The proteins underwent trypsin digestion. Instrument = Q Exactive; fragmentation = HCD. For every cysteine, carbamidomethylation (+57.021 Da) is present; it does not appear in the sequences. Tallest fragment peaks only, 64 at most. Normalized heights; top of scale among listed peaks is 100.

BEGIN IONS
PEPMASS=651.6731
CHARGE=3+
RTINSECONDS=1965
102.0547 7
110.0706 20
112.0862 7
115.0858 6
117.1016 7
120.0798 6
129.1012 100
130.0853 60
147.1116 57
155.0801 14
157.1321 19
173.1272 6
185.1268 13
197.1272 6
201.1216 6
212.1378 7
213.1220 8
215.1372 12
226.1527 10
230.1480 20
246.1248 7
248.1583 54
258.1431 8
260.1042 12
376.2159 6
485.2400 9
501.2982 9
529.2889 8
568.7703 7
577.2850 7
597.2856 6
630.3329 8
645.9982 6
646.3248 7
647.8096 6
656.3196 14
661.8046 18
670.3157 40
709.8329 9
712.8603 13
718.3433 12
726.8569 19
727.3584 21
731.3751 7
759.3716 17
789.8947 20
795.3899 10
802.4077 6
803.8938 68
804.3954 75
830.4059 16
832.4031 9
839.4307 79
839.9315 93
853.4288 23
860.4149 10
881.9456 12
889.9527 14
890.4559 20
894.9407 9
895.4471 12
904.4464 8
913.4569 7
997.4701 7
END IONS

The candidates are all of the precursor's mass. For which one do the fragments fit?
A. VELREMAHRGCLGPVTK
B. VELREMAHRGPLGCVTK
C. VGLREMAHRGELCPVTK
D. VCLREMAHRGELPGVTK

D
How many b and y ions match? 7 for A, 4 for B, 4 for C and 12 for D.

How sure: 99%
Peaks accounted for:
* 102.0547 = imm E
* 110.0706 = imm H
* 112.0862 = imm R-NH3
* 129.1012 = y1-H2O
* 130.0853 = y1-NH3
* 147.1116 = y1
* 155.0801 = internal PG
* 173.1272 = internal VT-CO
* 201.1216 = internal VT
* 230.1480 = y2-H2O
* 248.1583 = y2
* 258.1431 = internal GVT
* 260.1042 = b2
* 501.2982 = y5
* 529.2889 = b4
* 568.7703 = b9-NH3^2
* 577.2850 = b9^2
* 597.2856 = b10-NH3^2
* 645.9982 = precursor-NH3^3
* 661.8046 = b11-NH3^2
* 670.3157 = b11^2
* 712.8603 = y13^2
* 718.3433 = b12-NH3^2
* 726.8569 = b12^2
* 727.3584 = b12^2 isotope
* 803.8938 = b14^2
* 804.3954 = b14^2 isotope
* 853.4288 = b15^2
* 894.9407 = b16-H2O^2
* 895.4471 = b16-H2O^2 isotope
* 997.4701 = b8